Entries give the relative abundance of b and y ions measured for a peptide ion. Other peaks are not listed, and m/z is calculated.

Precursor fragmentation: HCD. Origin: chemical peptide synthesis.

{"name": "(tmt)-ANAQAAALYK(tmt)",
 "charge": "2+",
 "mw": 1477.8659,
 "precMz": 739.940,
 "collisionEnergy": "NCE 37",
 "peak_list": {"301.207": [539, "b1"], "376.276": [849, "y1"], "415.250": [599, "b2"], "486.287": [519, "b3"], "539.339": [769, "y2"], "614.346": [889, "b4"], "652.423": [549, "y3"], "685.383": [749, "b5"], "723.460": [549, "y4"], "756.420": [699, "b6"], "794.497": [519, "y5"], "827.457": [999, "b7"], "865.534": [440, "y6"], "940.541": [559, "b8"], "993.593": [250, "y7"], "1064.630": [150, "y8"], "1103.605": [240, "b9"], "1178.673": [240, "y9"]}}

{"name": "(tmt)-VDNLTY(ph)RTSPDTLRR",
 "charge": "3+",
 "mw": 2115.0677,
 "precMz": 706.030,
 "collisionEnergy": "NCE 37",
 "peak_list": {"175.119": [999, "y1"], "273.180": [80, "y4²⁺"], "329.239": [90, "b1"], "331.220": [20, "y2"], "379.219": [40, "y6²⁺"], "422.735": [30, "y7²⁺"], "444.266": [300, "b2"], "473.259": [30, "y8²⁺"], "545.352": [230, "y4"], "558.308": [90, "b3"], "586.289": [90, "b7²⁺"], "636.813": [30, "b8²⁺"], "660.379": [20, "y5"], "723.348": [10, "y11²⁺"], "757.432": [30, "y6"], "772.440": [60, "b5"], "779.891": [20, "y12²⁺"], "786.369": [360, "b11²⁺"], "836.912": [70, "y13²⁺"], "844.464": [20, "y7"], "893.435": [30, "b13²⁺"], "894.425": [30, "y14²⁺"], "945.511": [20, "y8"], "971.485": [110, "b14²⁺"], "1015.470": [10, "b6"]}}

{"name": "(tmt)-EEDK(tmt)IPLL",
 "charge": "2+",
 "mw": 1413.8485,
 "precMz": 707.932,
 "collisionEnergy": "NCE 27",
 "peak_list": {"245.186": [10, "y2"], "342.239": [210, "y3"], "359.213": [80, "b1"], "455.323": [30, "y4"], "480.774": [110, "b4²⁺"], "488.255": [70, "b2"], "537.316": [999, "b5²⁺"], "585.842": [90, "b6²⁺"], "603.282": [340, "b3"], "642.384": [769, "b7²⁺"], "812.581": [220, "y5"], "927.608": [30, "y6"], "960.540": [20, "b4"], "1056.650": [30, "y7"], "1073.624": [120, "b5"]}}

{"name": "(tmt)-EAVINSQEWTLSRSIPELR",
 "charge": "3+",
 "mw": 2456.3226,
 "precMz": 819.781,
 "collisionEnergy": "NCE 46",
 "peak_list": {"175.119": [749, "y1"], "288.203": [869, "y2"], "359.213": [559, "b1"], "417.246": [20, "y3"], "430.250": [879, "b2"], "514.298": [230, "y4"], "529.318": [999, "b3"], "627.382": [50, "y5"], "642.402": [390, "b4"], "679.383": [20, "y11²⁺"], "714.414": [100, "y6"], "756.445": [210, "b5"], "843.477": [80, "b6"], "971.536": [40, "b7"], "972.523": [20, "b15²⁺"], "1100.578": [50, "b8"]}}

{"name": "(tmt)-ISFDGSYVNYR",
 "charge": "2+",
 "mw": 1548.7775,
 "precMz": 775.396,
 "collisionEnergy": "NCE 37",
 "peak_list": {"175.119": [270, "y1"], "338.182": [80, "y2"], "343.254": [300, "b1"], "430.286": [150, "b2"], "452.225": [50, "y3"], "551.294": [40, "y4"], "577.355": [70, "b3"], "692.382": [430, "b4"], "714.357": [50, "y5"], "749.403": [130, "b5"], "801.389": [40, "y6"], "836.435": [430, "b6"], "858.410": [999, "y7"], "973.437": [100, "y8"], "999.498": [310, "b7"], "1098.567": [110, "b8"], "1120.506": [90, "y9"], "1207.538": [400, "y10"], "1212.610": [90, "b9"], "1375.673": [100, "b10"]}}

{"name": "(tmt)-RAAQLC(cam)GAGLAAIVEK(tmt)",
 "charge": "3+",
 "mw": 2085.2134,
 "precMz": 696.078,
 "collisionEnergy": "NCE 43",
 "peak_list": {"193.639": [20, "b1²⁺"], "264.676": [50, "b3²⁺"], "328.706": [210, "b4²⁺"], "376.276": [719, "y1"], "385.248": [80, "b5²⁺"], "386.271": [100, "b1"], "457.308": [40, "b2"], "465.263": [340, "b6²⁺"], "493.774": [659, "b7²⁺"], "505.318": [649, "y2"], "528.346": [130, "b3"], "529.292": [519, "b8²⁺"], "557.803": [999, "b9²⁺"], "604.387": [579, "y3"], "614.345": [250, "b10²⁺"], "649.864": [110, "b11²⁺"], "656.404": [190, "b4"], "685.382": [20, "b12²⁺"], "717.471": [170, "y4"], "769.488": [90, "b5"], "788.508": [120, "y5"], "859.545": [70, "y6"], "929.519": [50, "b6"], "972.629": [10, "y7"], "986.540": [140, "b7"], "1057.577": [80, "b8"], "1114.599": [430, "b9"], "1227.683": [30, "b10"], "1298.720": [30, "b11"], "1369.757": [20, "b12"]}}

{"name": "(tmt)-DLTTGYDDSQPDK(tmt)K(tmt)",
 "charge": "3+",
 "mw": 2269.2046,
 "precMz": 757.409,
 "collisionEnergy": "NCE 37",
 "peak_list": {"345.197": [679, "b1"], "367.270": [999, "y2²⁺"], "376.276": [260, "y1"], "424.784": [20, "y3²⁺"], "458.281": [350, "b2"], "473.310": [759, "y4²⁺"], "537.340": [70, "y5²⁺"], "559.329": [370, "b3"], "580.856": [729, "y6²⁺"], "638.369": [290, "y7²⁺"], "660.377": [220, "b4"], "695.883": [50, "y8²⁺"], "717.398": [340, "b5"], "733.534": [270, "y2"], "777.414": [50, "y9²⁺"], "805.925": [110, "y10²⁺"], "848.561": [60, "y3"], "856.449": [120, "y11²⁺"], "880.461": [160, "b6"], "906.973": [110, "y12²⁺"], "945.613": [549, "y4"], "947.975": [50, "b13²⁺"], "963.515": [90, "y13²⁺"], "995.488": [310, "b7"], "1073.672": [20, "y5"], "1110.515": [440, "b8"], "1160.704": [50, "y6"], "1197.547": [100, "b9"], "1275.731": [30, "y7"], "1325.606": [150, "b10"], "1390.758": [30, "y8"], "1537.686": [120, "b12"], "1553.821": [20, "y9"], "1610.843": [30, "y10"], "1711.890": [10, "y11"]}}

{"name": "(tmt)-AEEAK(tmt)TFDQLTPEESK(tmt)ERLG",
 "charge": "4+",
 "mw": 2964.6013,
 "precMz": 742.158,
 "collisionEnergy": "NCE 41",
 "peak_list": {"189.123": [20, "y2"], "301.207": [270, "b1"], "345.224": [270, "y3"], "430.250": [320, "b2"], "459.782": [170, "y6²⁺"], "474.267": [60, "y4"], "494.297": [390, "b5²⁺"], "524.303": [170, "y7²⁺"], "544.821": [260, "b6²⁺"], "559.292": [370, "b3"], "618.355": [110, "b7²⁺"], "630.330": [210, "b4"], "637.351": [260, "y9²⁺"], "675.869": [999, "b8²⁺"], "687.875": [50, "y10²⁺"], "739.898": [430, "b9²⁺"], "744.417": [40, "y11²⁺"], "796.440": [90, "b10²⁺"], "808.446": [40, "y12²⁺"], "846.964": [30, "b11²⁺"], "918.557": [100, "y6"], "939.494": [20, "y14²⁺"], "987.588": [30, "b5"], "1047.600": [80, "y7"], "1176.642": [60, "y8"], "1273.695": [350, "y9"], "1350.731": [20, "b8"], "1374.743": [80, "y10"], "1487.827": [40, "y11"]}}